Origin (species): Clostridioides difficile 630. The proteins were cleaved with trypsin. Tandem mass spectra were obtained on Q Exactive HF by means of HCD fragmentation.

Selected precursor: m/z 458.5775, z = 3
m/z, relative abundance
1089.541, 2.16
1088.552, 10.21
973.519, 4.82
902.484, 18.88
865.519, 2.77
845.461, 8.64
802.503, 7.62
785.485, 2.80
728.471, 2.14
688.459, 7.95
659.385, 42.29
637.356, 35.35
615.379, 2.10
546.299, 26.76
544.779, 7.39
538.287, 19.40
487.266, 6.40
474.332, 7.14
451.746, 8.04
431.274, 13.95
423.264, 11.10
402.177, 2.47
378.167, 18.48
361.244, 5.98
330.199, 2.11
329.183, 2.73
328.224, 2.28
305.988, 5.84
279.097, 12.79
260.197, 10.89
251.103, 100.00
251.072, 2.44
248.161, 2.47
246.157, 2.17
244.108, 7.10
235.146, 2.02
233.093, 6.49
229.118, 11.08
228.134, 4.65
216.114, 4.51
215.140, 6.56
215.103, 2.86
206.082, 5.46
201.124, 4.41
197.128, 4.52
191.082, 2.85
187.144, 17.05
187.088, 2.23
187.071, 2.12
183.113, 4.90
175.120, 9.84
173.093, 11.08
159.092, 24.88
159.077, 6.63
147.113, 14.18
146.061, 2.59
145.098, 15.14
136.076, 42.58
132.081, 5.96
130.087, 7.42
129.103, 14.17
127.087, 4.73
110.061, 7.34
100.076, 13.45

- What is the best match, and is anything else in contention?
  {"ATIDAGWLDK(cam)AR": 0.90}

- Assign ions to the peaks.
  m/z 175.120: y1
m/z 246.157: y2
m/z 431.274: y3
m/z 546.299: y4
m/z 659.385: y5
m/z 330.199: y5^2+
m/z 845.461: y6
m/z 902.484: y7
m/z 451.746: y7^2+
m/z 973.519: y8
m/z 487.266: y8^2+
m/z 1088.552: y9
m/z 544.779: y9^2+
m/z 173.093: b2
m/z 145.098: a2
m/z 159.092: imm. W